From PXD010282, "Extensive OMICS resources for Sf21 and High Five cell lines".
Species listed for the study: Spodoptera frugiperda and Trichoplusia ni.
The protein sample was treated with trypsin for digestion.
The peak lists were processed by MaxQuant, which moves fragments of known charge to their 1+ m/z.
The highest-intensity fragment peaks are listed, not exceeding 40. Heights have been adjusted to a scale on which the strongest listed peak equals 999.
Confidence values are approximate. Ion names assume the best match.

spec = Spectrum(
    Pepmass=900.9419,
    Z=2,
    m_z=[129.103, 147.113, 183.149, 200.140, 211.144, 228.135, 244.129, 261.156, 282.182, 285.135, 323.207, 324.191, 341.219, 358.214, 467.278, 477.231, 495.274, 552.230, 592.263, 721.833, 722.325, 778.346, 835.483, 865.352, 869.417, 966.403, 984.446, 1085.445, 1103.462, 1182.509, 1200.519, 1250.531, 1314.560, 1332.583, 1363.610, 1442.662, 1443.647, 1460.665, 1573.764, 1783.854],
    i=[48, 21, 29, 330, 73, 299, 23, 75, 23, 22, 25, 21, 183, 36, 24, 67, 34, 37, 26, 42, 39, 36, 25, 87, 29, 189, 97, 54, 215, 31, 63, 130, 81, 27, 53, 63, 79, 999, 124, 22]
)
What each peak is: 147.11 = y1 +K; 261.16 = y2 +N; 477.23 = y4 +SE; 592.26 = y5 +D; 865.35 = y8 +SGE; 966.40 = y9 +T; 1103.46 = y10 +H; 552.23 = y10 2+; 1250.53 = y11 +F; 1363.61 = y12 +L; 1460.67 = y13 +P; 1573.76 = y14 +L; 228.14 = b2 +NL; 341.22 = b3 +L; 835.48 = b7; 129.10 = y1-H2O; 244.13 = y2-NH3; 1085.45 = y10-H2O; 1442.66 = y13-H2O; 1443.65 = y13-NH3; 721.83 = y13-H2O 2+; 722.33 = y13-NH3 2+; 323.21 = b3-H2O; 324.19 = b3-NH3; 200.14 = a2; 183.15 = internal LP-CO; 211.14 = internal LP; 285.14 = internal FH; 358.21 = internal PLF; 495.27 = internal PLFH
Likeliest peptide: NLLPLFHTSGEDSENK
Certainty: 99%
Modified residues: none
Precursor mass error: +0.1 ppm
Matched intensity: 89%
Cleavages seen: 11 of 15
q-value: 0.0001
Protein match: Cell division cycle and apoptosis regulator protein 1-like (LOC113500549, A0A7E5W9M1)